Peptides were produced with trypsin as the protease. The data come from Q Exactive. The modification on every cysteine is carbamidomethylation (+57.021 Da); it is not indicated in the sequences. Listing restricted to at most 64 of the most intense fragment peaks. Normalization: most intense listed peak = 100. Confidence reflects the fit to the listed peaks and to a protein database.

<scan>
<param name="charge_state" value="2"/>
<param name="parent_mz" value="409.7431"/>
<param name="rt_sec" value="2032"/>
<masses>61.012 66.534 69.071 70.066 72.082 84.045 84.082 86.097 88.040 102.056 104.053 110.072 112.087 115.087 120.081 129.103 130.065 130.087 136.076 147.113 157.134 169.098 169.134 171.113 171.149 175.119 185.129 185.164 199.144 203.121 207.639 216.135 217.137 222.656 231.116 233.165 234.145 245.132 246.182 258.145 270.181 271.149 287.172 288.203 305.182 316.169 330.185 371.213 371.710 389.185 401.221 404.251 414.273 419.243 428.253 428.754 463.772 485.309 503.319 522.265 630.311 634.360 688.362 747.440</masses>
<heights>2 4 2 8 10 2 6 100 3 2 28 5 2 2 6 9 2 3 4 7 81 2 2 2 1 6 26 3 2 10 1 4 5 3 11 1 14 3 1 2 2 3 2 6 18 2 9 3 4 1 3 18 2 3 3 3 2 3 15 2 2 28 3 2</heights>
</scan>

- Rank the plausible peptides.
  - ALMVVASK (confidence 99%)

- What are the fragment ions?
  m/z 147.113: y1
m/z 234.145: y2
m/z 305.182: y3
m/z 404.251: y4
m/z 503.319: y5
m/z 634.360: y6
m/z 747.440: y7
m/z 185.129: b2
m/z 316.169: b3
m/z 129.103: y1-H2O
m/z 130.087: y1-NH3
m/z 216.135: y2-H2O
m/z 287.172: y3-H2O
m/z 485.309: y5-H2O
m/z 157.134: a2
m/z 171.113: VA internal
m/z 171.149: VV-CO internal
m/z 199.144: VV internal
m/z 203.121: MV-CO internal
m/z 217.137: LM-CO internal
m/z 231.116: MV internal
m/z 245.132: LM internal
m/z 258.145: VAS internal
m/z 270.181: VVA internal
m/z 330.185: MVV internal
m/z 401.221: MVVA internal
m/z 72.082: immonium V
m/z 84.082: immonium K-NH3
m/z 86.097: immonium L/I
m/z 104.053: immonium M

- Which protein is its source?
  3'(2'),5'-bisphosphate nucleotidase CysQ (cysQ, A1B4E7), residues 161 to 168.